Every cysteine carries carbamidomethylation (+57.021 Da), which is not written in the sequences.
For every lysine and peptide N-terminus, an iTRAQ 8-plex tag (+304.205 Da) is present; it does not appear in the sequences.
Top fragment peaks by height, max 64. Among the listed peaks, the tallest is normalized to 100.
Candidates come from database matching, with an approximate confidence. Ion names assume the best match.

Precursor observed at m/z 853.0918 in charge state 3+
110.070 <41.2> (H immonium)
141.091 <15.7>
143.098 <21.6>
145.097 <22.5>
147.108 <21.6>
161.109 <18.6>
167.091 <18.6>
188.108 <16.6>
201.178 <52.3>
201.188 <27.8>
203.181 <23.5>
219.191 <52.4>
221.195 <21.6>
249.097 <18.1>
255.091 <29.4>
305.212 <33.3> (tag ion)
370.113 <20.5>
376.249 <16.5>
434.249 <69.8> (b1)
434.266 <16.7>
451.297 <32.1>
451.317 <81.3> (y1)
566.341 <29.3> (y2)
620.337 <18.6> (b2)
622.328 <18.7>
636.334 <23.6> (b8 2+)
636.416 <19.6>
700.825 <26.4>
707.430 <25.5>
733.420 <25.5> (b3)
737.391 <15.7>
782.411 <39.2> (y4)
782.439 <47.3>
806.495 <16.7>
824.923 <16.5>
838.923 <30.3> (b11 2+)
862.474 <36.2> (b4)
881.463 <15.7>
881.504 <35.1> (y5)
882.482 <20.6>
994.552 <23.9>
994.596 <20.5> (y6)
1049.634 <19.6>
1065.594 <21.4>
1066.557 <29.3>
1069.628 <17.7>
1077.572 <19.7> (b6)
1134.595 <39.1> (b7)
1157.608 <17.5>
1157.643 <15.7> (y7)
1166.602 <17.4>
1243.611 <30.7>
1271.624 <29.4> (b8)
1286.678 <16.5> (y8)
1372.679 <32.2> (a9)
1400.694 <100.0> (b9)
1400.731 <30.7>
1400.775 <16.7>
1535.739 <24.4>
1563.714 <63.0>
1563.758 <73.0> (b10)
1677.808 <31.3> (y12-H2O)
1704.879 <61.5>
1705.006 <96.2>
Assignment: EWLESQGHEYIVTDDK, probability 0.99
Molecular formula: C100[13C]14H173N27[15N]2O37; Theoretical neutral mass: 2556.2958 Da; Source protein: Formate dehydrogenase, mitochondrial (Ahy_A05g022553, A0A444Z225); Position in protein: 66-81; Organism: Arachis hypogaea; Precursor neutral mass: 2556.254 Da; Residues whose order the peaks leave open: S5-Q6, T13-D14

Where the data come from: Origin (species): Arachis hypogaea. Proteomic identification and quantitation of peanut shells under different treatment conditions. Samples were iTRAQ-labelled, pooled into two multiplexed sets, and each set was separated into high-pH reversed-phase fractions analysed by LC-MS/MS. Conditions of this sample: run type: fraction series; material: shell; extract: high-pH reversed-phase peptide fraction; itraq channels: mixed treatment conditions. Enzyme used for proteolysis: trypsin. The instrument in this experiment was TripleTOF 5600.